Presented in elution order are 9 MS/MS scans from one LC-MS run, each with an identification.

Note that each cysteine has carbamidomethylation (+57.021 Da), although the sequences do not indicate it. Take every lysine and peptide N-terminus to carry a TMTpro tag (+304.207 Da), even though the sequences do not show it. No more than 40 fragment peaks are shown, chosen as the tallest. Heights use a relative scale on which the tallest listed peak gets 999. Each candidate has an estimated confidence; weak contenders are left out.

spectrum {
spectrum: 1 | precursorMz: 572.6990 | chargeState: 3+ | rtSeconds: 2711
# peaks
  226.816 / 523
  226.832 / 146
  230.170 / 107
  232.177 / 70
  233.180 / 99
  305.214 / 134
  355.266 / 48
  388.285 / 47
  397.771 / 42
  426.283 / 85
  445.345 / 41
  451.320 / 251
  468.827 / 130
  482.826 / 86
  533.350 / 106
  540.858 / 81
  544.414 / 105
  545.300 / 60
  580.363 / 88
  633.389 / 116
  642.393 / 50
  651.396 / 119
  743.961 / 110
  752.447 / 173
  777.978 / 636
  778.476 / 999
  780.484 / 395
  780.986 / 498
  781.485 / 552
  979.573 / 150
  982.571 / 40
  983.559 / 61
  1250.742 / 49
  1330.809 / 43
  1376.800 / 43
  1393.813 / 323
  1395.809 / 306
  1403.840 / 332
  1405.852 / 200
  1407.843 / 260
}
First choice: KGGITAEK
Confidence: very strong, 99%
Bond coverage: 7 of 7 | From protein: Flp pilus assembly protein TadA (TadA, Q6MRH3) | Protein positions: 452-459 | Organism: Bdellovibrio bacteriovorus
Identified fragments:
- whole tag, 305.214
- b2++, 397.771
- b3++, 426.283
- y1+, 451.320
- b4++, 482.826
- b5++, 533.350
- y2+, 580.363
- b7++, 633.389
- y3+, 651.396
- y4+, 752.447
- y7+, 979.573

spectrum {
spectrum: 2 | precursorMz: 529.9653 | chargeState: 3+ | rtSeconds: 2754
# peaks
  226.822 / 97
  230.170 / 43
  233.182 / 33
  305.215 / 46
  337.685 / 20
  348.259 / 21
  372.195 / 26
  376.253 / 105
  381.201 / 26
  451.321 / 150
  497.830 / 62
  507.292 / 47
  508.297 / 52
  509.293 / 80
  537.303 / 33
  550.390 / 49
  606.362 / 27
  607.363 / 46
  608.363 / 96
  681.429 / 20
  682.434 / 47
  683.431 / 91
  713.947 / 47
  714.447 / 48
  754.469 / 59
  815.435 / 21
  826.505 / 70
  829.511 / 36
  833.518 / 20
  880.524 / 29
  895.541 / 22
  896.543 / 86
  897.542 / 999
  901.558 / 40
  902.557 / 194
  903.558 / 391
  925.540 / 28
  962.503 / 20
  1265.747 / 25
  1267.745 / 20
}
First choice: MTHSFTQK
Confidence: strong, 90%
Bond coverage: 4 of 7 | From protein: Transcriptional regulator, AraC family (araC, Q6MPN7) | Protein positions: 1-8 | Organism: Bdellovibrio bacteriovorus
Identified fragments:
- whole tag, 305.215
- b3++, 337.685
- b4-H2O++, 372.195
- b4++, 381.201
- y1+, 451.321
- b2+, 537.303

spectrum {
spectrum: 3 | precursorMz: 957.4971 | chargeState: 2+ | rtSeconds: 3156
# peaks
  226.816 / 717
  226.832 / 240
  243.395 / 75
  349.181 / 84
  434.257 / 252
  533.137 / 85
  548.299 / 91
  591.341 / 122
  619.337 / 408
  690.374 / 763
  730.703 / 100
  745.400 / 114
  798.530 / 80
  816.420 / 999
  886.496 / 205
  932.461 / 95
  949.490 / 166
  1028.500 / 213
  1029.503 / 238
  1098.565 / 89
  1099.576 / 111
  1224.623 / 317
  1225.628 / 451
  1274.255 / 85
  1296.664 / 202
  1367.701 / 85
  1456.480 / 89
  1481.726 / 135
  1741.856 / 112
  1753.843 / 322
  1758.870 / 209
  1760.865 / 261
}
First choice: ENAAPVPDAPLGESSR
Confidence: strong, 90%
Bond coverage: 7 of 15 | From protein: Uncharacterized protein (Bd0882, Q6MPH2) | Protein positions: 12-27 | Organism: Bdellovibrio bacteriovorus
Identified fragments:
- y3+, 349.181
- b1+, 434.257
- b2+, 548.299
- a3+, 591.341
- b3+, 619.337
- b4+, 690.374
- y8+, 816.420
- b6+, 886.496
- y10+, 1028.500
- y10+ iso1, 1029.503
- b8+, 1098.565
- b8+ iso1, 1099.576
- y12+, 1224.623
- y12+ iso1, 1225.628

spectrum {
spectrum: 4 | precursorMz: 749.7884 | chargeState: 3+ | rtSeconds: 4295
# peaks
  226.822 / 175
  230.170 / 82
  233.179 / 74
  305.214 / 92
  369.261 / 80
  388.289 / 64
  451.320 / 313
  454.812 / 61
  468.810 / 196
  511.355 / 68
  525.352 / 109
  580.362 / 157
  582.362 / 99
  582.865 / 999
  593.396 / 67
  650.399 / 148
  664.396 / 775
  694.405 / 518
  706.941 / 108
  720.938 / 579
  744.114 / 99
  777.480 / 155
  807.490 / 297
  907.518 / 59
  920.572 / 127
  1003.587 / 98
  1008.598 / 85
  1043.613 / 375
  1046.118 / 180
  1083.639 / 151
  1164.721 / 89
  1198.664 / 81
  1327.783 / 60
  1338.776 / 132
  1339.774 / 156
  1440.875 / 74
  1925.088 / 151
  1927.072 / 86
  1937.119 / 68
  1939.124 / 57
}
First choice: KAQLDYLINEK
Confidence: very strong, 99%
Bond coverage: 9 of 10 | From protein: Survival protein SurA (surA, Q6MRQ7) | Protein positions: 60-70 | Organism: Bdellovibrio bacteriovorus
Identified fragments:
- whole tag, 305.214
- b1++, 369.261
- y1+, 451.320
- b3++, 468.810
- b4++, 525.352
- y2+, 580.362
- b5++, 582.865
- b6++, 664.396
- y3+, 694.405
- b7++, 720.938
- precursor-NH3+++, 744.114
- b8++, 777.480
- y4+, 807.490
- y5+, 920.572
- y6+, 1083.639
- b5+, 1164.721
- y7+, 1198.664
- b6+, 1327.783
- b7+, 1440.875

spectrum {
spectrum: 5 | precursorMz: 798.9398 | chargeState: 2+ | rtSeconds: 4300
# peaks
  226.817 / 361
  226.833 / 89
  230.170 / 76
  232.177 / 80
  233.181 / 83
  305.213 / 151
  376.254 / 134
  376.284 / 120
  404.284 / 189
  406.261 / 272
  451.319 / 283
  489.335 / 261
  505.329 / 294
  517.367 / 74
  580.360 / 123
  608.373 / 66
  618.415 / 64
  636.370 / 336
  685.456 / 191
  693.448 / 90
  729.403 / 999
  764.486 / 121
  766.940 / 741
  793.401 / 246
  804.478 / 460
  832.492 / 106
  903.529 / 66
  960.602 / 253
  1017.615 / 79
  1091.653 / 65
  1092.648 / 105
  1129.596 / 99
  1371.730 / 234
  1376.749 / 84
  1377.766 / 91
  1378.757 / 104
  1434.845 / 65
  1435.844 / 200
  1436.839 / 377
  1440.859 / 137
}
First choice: VLTADPAM(ox)GVFR
Confidence: strong, 90%
Bond coverage: 4 of 11 | From protein: Urocanate hydratase (hutU, Q6MJM2) | Protein positions: 518-529 | Organism: Bdellovibrio bacteriovorus
Identified fragments:
- whole tag, 305.213
- a1+, 376.284
- b1+, 404.284
- b2+, 517.367
- b3+, 618.415
- y7-CH4SO+, 729.403
- precursor-CH4SO++, 766.940
- y7+, 793.401
- b5+, 804.478
- y11-CH4SO+, 1129.596
Probably mixed in: TVMPVALEK, 2+, precursor 798.49. Ions: y1+ 451.319, b2+ 505.329, y2+ 580.360, b3+ 636.370, y3+ 693.448, y4+ 764.486, b5+ 832.492, b6+ 903.529, y6+ 960.602

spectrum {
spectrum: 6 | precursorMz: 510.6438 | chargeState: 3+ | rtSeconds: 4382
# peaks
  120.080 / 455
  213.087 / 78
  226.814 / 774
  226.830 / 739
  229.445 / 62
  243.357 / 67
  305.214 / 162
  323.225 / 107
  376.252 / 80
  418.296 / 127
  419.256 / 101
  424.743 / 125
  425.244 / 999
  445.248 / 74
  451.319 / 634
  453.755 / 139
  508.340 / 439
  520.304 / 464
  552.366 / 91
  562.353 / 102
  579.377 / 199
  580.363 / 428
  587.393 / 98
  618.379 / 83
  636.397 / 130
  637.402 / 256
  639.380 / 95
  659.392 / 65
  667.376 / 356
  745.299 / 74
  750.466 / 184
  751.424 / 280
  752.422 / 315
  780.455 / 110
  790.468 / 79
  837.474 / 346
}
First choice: NTFLGLEK
Confidence: very strong, 99%
Bond coverage: 7 of 7 | From protein: Alanine--tRNA ligase (alaS, P61698) | Protein positions: 47-54 | Organism: Bdellovibrio bacteriovorus
Identified fragments:
- imm F, 120.080
- whole tag, 305.214
- b1+, 419.256
- y1+, 451.319
- b2+, 520.304
- y2-H2O+, 562.353
- y2+, 580.363
- a3+, 639.380
- b3+, 667.376
- y4+, 750.466
- b4+, 780.455
- b5+, 837.474

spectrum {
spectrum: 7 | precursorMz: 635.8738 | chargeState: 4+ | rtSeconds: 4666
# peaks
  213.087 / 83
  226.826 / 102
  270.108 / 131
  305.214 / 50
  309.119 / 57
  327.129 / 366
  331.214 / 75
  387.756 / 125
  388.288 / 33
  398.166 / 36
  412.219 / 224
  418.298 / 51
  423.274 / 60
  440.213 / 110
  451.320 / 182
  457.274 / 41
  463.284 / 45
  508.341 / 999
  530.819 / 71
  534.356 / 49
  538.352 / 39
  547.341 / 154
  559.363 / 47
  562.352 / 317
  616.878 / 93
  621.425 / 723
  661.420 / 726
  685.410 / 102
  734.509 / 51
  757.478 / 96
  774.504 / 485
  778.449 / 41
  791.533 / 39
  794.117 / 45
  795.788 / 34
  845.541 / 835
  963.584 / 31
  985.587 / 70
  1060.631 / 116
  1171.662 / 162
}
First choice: IEPIVEWHDKFSK
Confidence: very strong, 99%
Bond coverage: 9 of 12 | From protein: Thiol:disulfide interchange protein (dsbD, Q6MIB0) | Protein positions: 138-150 | Organism: Bdellovibrio bacteriovorus
Identified fragments:
- whole tag, 305.214
- b1+, 418.298
- y1+, 451.320
- y6+++, 457.274
- y2+, 538.352
- b2+, 547.341
- y4++, 559.363
- y5++, 616.878
- b4+, 757.478
- y7++, 778.449
- b6+, 985.587
- b7+, 1171.662

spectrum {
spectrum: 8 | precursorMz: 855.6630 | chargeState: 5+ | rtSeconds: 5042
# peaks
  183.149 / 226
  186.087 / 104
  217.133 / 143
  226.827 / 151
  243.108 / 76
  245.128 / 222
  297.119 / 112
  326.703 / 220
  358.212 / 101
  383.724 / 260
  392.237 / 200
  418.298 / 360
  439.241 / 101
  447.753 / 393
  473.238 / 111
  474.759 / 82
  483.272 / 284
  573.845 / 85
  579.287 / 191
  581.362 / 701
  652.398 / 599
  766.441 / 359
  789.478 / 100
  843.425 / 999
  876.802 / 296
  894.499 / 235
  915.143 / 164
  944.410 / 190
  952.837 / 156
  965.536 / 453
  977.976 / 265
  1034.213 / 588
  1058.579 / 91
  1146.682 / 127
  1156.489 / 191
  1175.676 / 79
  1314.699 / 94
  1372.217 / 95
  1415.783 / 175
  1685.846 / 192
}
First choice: LYANQAPIPFLNGALKPGDPKPDYSDFQER
Confidence: strong, 90%
Bond coverage: 13 of 29 | From protein: Outer membrane beta-barrel domain-containing protein (Bd0828, Q6MPM0) | Protein positions: 196-225 | Organism: Bdellovibrio bacteriovorus
Identified fragments:
- int. AN, 186.087
- int. PF-CO, 217.133
- int. NQ, 243.108
- int. PF, 245.128
- int. IPF, 358.212
- b1+, 418.298
- y4+, 579.287
- b2+, 581.362
- b3+, 652.398
- b4+, 766.441
- y11++, 843.425
- y18+++, 876.802
- b5+, 894.499
- y7+, 944.410
- b6+, 965.536
- y14++, 977.976
- y9+, 1156.489
- b8+, 1175.676
- y18++, 1314.699
- y11+, 1685.846

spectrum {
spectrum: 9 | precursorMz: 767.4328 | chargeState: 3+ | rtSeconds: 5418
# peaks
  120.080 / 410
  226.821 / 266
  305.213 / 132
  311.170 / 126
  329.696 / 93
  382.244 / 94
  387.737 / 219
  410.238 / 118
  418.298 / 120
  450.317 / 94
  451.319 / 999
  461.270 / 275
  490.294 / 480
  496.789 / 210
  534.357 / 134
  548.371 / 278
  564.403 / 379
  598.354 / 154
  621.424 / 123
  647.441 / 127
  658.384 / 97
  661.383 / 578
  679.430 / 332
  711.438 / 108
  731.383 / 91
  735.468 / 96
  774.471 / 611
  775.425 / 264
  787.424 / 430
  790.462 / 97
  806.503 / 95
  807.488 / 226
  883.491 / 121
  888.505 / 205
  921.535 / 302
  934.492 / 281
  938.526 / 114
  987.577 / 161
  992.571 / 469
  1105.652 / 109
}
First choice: LQDIFALEQMQDLK
Confidence: very strong, 99%
Bond coverage: 11 of 13 | From protein: JmjC domain-containing protein (yxbC, Q6MH74) | Protein positions: 37-50 | Organism: Bdellovibrio bacteriovorus
Identified fragments:
- imm F, 120.080
- whole tag, 305.213
- b1+, 418.298
- y1+, 451.319
- y2+, 564.403
- b3+, 661.383
- y3+, 679.430
- b4+, 774.471
- y4-NH3+, 790.462
- y4+, 807.488
- b5+, 921.535
- y5+, 938.526
- b6+, 992.571
- b7+, 1105.652
Probably mixed in: NAIGDIVSM(ox)FEANGLK, 3+, precursor 768.42. Ions: b2+ 490.294, y3+ 621.424, y4+ 735.468, b5+ 775.425, y5+ 806.503, b6+ 888.505, b7+ 987.577

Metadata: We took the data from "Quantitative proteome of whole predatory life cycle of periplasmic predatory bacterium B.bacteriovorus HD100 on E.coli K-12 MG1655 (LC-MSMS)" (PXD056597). Taxonomy: Bdellovibrio bacteriovorus HD100. The sample: strain: HD100 and K-12 MG1655; material: cell pellet; genotype: wild type; medium: Ca/HEPES buffer. The digesting enzyme was trypsin. Acquisition was done on Orbitrap Fusion Lumos.